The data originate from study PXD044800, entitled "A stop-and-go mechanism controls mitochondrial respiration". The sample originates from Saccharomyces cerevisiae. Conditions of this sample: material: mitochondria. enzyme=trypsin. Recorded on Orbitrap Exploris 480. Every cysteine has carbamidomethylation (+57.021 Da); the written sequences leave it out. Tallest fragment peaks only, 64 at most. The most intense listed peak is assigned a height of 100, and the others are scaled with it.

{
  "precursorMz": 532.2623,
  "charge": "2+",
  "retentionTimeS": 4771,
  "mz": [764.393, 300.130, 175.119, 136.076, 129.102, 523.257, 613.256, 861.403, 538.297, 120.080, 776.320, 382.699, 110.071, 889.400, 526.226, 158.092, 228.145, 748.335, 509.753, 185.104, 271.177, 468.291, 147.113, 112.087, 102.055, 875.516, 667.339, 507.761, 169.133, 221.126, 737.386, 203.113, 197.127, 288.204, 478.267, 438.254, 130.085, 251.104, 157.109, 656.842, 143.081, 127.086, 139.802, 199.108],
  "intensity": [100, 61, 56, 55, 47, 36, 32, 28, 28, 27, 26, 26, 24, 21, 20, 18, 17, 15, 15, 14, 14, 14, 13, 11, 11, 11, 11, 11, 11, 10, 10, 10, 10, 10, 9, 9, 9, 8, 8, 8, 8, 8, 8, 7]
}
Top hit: [Formyl]-RDPESYLR
Est. probability: 80%
Other contenders: something else, probability 20%
Observed mass: 1062.510 Da
Explained peaks: 102.055 [imm. E], 112.087 [imm. R-NH3], 136.076 [imm. Y], 157.109 [a_1], 158.092 [y_1-NH3], 175.119 [y_1], 185.104 [b_1], 251.104 [int SY], 271.177 [y_2-NH3], 288.204 [y_2], 300.130 [b_2], 382.699 [y_6²⁺], 523.257 [p-H2O²⁺], 526.226 [b_4], 538.297 [y_4], 613.256 [b_5], 667.339 [y_5], 764.393 [y_6], 776.320 [b_6], 861.403 [y_7-H2O], 889.400 [b_7]